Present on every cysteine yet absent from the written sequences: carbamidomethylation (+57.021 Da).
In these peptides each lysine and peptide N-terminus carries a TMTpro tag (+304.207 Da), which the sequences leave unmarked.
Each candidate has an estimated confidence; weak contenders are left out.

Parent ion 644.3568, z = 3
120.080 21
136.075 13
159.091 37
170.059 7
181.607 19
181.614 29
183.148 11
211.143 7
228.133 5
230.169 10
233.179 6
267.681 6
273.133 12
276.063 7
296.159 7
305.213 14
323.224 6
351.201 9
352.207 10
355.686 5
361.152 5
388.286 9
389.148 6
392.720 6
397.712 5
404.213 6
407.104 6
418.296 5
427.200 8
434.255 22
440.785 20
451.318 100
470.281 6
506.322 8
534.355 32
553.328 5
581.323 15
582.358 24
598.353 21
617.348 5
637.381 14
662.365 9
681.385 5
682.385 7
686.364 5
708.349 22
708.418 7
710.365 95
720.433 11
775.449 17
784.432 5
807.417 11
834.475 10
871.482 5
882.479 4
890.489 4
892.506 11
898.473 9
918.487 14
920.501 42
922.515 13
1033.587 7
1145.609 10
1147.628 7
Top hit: EFEPLLNWM[Oxidation]K
Certainty: near certain, 99%
Modified residues: oxidation on M9 | Theoretical neutral mass: 1930.0520 Da | Error: -1.7 ppm | Cleavages seen: 9 of 9 | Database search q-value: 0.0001 | Observed mass: 1930.049 Da | Stretches of unproven order: none
Interpreted peaks:
120.080 21 immonium F
136.075 13 n/a
159.091 37 immonium W
170.059 7 n/a
181.607 19 n/a
181.614 29 n/a
183.148 11 int PL-CO
211.143 7 int PL
228.133 5 int LN
230.169 10 n/a
233.179 6 n/a
267.681 6 n/a
273.133 12 n/a
276.063 7 n/a
296.159 7 n/a
305.213 14 cleaved tag
323.224 6 n/a
351.201 9 n/a
352.207 10 n/a
355.686 5 n/a
361.152 5 n/a
388.286 9 n/a
389.148 6 n/a
392.720 6 y3^2
397.712 5 n/a
404.213 6 n/a
407.104 6 n/a
418.296 5 n/a
427.200 8 n/a
434.255 22 b1
440.785 20 n/a
451.318 100 y1
470.281 6 n/a
506.322 8 n/a
534.355 32 y2-CH4SO
553.328 5 a2
581.323 15 b2
582.358 24 n/a
598.353 21 y2
617.348 5 n/a
637.381 14 n/a
662.365 9 n/a
681.385 5 n/a
682.385 7 n/a
686.364 5 n/a
708.349 22 n/a
708.418 7 n/a
710.365 95 b3
720.433 11 y3-CH4SO
775.449 17 n/a
784.432 5 y3
807.417 11 b4
834.475 10 y4-CH4SO
871.482 5 n/a
882.479 4 n/a
890.489 4 n/a
892.506 11 a5
898.473 9 y4
918.487 14 n/a
920.501 42 b5
922.515 13 n/a
1033.587 7 b6
1145.609 10 n/a
1147.628 7 b7

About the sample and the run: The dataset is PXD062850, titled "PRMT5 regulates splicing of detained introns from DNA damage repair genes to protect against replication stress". Sample species: Homo sapiens. Sample conditions: material: Merkel cell carcinoma cells. Proteins were subjected to digestion with trypsin. How were the spectra acquired? On Orbitrap Eclipse, using HCD.